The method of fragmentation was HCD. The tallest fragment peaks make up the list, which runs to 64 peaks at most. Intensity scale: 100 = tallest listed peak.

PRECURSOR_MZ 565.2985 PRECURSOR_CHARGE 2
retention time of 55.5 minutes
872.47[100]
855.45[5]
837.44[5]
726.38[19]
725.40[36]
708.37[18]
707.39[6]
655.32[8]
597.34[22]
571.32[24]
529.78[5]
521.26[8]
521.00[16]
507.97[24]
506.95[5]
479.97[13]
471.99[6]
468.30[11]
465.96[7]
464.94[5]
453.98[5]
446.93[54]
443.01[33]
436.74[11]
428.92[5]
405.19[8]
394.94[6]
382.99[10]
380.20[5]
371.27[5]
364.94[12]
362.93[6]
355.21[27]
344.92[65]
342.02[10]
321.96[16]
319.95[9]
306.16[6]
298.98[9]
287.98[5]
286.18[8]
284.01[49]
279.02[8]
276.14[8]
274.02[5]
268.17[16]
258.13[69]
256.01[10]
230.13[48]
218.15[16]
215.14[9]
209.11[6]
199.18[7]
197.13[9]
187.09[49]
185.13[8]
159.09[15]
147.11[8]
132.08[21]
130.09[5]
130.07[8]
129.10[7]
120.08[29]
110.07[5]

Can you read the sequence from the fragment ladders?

The uncharged mass of the precursor at m/z 565.2985 (2+) is 1128.582 Da.

With water plus a proton (19.018) as the starting point, the y ladder from the C-terminus reads:
y1 147.11: +128.09 = K
y2 218.15: +71.04 = A
y3 355.21: +137.06 = H
y4 468.30: +113.09 = L/I
y5 597.34: +129.04 = E
y6 725.40: +128.06 = Q
y7 872.47: +147.07 = F
Gap between the last y ion and the whole peptide (MH+): 257.12 = a gap, perhaps A + W, or E + K, or E + Q

Result: [257.12]FQELHAK, incomplete where a mass is shown. L = Leu or Ile.

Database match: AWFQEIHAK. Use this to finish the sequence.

- AW: calculated 257.116, observed 257.12
The whole peptide comes to 1128.572 Da, against 1128.582 measured.

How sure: 99%
Annotation:
imm. H: 110.07
imm. F: 120.08
y1-H2O: 129.10
y1-NH3: 130.09
y1: 147.11
imm. W: 159.09
internal HA: 209.11
y2: 218.15
a2: 230.13
b2: 258.13
internal FQ: 276.14
y3: 355.21
internal EIH: 380.20
y7^2: 436.74
y4: 468.30
y8-NH3^2: 521.26
y8^2: 529.78
y5: 597.34
y6-H2O: 707.39
y6-NH3: 708.37
y6: 725.40
y7: 872.47